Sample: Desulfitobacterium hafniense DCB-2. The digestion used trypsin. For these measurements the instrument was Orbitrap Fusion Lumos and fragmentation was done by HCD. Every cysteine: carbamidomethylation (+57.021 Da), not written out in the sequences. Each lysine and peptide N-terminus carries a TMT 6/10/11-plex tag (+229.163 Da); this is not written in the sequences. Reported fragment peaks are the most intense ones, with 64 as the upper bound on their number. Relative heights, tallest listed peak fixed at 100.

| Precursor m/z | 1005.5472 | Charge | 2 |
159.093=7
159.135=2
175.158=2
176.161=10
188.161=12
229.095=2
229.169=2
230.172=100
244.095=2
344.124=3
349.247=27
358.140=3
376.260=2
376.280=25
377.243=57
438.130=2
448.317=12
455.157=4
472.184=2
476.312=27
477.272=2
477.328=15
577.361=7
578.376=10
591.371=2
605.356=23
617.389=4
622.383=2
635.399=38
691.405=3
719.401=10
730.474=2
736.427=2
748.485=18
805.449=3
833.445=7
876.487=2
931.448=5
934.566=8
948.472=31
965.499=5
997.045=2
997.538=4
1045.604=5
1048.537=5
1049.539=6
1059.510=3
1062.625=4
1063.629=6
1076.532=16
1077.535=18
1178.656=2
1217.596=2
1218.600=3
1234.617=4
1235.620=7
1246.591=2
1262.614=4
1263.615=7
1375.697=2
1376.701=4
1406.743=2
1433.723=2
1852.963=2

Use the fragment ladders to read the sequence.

At charge 2+, a precursor m/z of 1005.5472 gives a neutral mass of 2009.080 Da.

y series read C-terminus first; origin at water plus a proton (19.018):
y1 376.280: +357.262 = K(+229.16)
y2 477.328: +101.048 = T
y3 578.376: +101.048 = T
y4 635.399: +57.023 = G
y5 748.485: +113.086 = L/I
y6 934.566: +186.081 = W
y7 1062.625: +128.059 = Q
Gap between the last y ion and the whole peptide (MH+): 947.46 = a stretch that the mass alone does not identify

b series (read from the N-terminus; start 1.007, a proton):
b1 377.243: +376.236 = F with the terminal +229.16
b2 476.312: +99.069 = V
b3 605.356: +129.044 = E
b4 719.401: +114.045 = N
b5 833.445: +114.044 = N
b6 948.472: +115.027 = D
b7 1076.532: +128.060 = Q
b8 1262.614: +186.082 = W
b9 1375.697: +113.083 = L/I

The matched peptide is FVENNDQWLGTTK, calculated mass 2009.062 Da. The steps do not tell L from I, so the letters chosen there are not shown by the ladders.

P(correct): 99%
Fragment matches: 376.280: y1, 477.328: y2, 578.376: y3, 635.399: y4, 748.485: y5, 934.566: y6, 1062.625: y7, 377.243: b1, 476.312: b2, 605.356: b3, 719.401: b4, 833.445: b5, 948.472: b6, 1076.532: b7, 1262.614: b8, 1375.697: b9, 617.389: y4-18, 730.474: y5-18, 1045.604: y7-17, 931.448: b6-17, 1059.510: b7-17, 349.247: a1, 448.317: a2, 577.361: a3, 691.405: a4, 805.449: a5, 1048.537: a7, 1234.617: a8, 997.045: prec-17^2, 229.095: NN internal, 244.095: EN internal, 344.124: NND internal, 358.140: ENN internal, 472.184: NNDQ internal, 159.093: immonium W, 230.172: whole tag, 1049.539: a7 iso1, 1063.629: y7 iso1, 1077.535: b7 iso1